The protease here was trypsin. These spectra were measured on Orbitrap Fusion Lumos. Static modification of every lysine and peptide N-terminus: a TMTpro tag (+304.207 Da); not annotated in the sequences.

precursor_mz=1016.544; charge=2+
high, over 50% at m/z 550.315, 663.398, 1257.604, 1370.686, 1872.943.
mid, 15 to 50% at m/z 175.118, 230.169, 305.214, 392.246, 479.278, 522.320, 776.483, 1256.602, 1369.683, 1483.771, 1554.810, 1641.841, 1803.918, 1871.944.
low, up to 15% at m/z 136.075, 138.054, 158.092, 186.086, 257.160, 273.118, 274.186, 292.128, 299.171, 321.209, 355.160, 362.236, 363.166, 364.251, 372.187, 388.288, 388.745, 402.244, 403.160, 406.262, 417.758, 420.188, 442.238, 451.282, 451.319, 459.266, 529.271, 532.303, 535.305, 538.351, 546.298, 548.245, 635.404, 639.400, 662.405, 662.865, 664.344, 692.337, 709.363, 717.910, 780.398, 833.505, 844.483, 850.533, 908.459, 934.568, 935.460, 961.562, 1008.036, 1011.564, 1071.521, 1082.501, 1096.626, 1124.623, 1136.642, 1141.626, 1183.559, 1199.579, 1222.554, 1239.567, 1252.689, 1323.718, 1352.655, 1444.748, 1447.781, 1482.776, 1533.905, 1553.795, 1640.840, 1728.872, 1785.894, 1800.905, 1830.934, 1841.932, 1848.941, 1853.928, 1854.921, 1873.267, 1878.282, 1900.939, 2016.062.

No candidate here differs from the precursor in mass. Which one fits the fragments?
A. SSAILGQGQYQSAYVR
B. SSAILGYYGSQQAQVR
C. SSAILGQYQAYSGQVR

C, SSAILGQYQAYSGQVR. Count of matched b and y ions: 16 for A, 15 for B and 25 for C.

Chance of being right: 99%
Explained peaks: 136.075 = Imm-Y, 158.092 = y1-NH3, 175.118 = y1, 186.086 = int GQ, 257.160 = y2-NH3, 273.118 = int SGQ, 274.186 = y2, 292.128 = int QY, 299.171 = int LGQ, 305.214 = intact tag, 363.166 = int YQA, 364.251 = a1, 372.187 = int SGQV, 392.246 = b1, 402.244 = y3, 420.188 = int QYQ, 442.238 = y4-NH3, 451.282 = a2, 459.266 = y4, 479.278 = b2, 522.320 = a3, 529.271 = y5-NH3, 532.303 = b3-H2O, 546.298 = y5, 550.315 = b3, 635.404 = a4, 663.398 = b4, 692.337 = y6-NH3, 709.363 = y6, 776.483 = b5, 780.398 = y7, 833.505 = b6, 908.459 = y8, 961.562 = b7, 1008.036 = p-NH3^2+, 1071.521 = y9, 1096.626 = a8, 1124.623 = b8, 1199.579 = y10, 1239.567 = y11-NH3, 1252.689 = b9, 1256.602 = y11, 1323.718 = b10, 1352.655 = y12-NH3, 1369.683 = y12, 1482.776 = y13, 1553.795 = y14, 1640.840 = y15